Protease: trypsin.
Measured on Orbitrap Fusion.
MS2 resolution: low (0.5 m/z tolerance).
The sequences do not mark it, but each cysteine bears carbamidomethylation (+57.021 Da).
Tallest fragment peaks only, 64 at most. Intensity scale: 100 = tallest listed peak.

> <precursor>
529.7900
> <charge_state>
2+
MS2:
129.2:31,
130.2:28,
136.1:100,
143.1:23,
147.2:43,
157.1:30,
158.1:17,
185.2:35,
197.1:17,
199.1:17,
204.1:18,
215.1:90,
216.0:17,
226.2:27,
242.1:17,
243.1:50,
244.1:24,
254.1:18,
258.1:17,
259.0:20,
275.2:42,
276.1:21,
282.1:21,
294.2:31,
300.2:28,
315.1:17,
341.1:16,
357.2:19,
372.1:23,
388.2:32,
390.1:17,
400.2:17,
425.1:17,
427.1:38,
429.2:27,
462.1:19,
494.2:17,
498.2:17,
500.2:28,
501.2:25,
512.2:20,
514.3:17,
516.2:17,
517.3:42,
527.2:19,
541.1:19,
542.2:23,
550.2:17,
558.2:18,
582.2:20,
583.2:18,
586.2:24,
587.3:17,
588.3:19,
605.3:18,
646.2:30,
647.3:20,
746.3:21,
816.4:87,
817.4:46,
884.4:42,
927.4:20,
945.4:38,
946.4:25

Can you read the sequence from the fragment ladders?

Neutral mass 1057.565 Da (precursor m/z 529.7900, 2+).

y series, C-terminal residue first, counted from water plus a proton (19.018):
y1 147.2: +128.2 = K/Q
y2 204.1: +56.9 = G
y3 275.2: +71.1 = A
y4 388.2: +113.0 = L/I
y5 517.3: +129.1 = E
y6 646.2: +128.9 = E
y8 816.4: +170.2 = a gap that could be A + V, or G + L/I
y9 945.4: +129.0 = E
Delta mass, final y ion to intact peptide (MH+): 113.2 = L/I

In the b series, reading runs from the N-terminus and begins at a proton (1.007):
b2 243.1: +242.1 = a gap that could be E + L/I, or K/Q + N
b3 300.2: +57.1 = G

b 300.2 plus y 646.2 differs from the neutral mass plus two protons by 113.2 = L/I

The matched peptide reads IEGIEELAGK and has a calculated mass of 1057.566 Da. The ladders do not distinguish L from I or K from Q.

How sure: firm, 99%
Fragment assignments:
129.2 → y1-H2O
147.2 → y1
204.1 → y2
215.1 → a2
243.1 → b2
258.1 → y3-NH3
275.2 → y3
282.1 → b3-H2O
300.2 → b3
388.2 → y4
514.3 → a5
517.3 → y5
646.2 → y6
816.4 → y8
817.4 → y8 isotope
945.4 → y9
946.4 → y9 isotope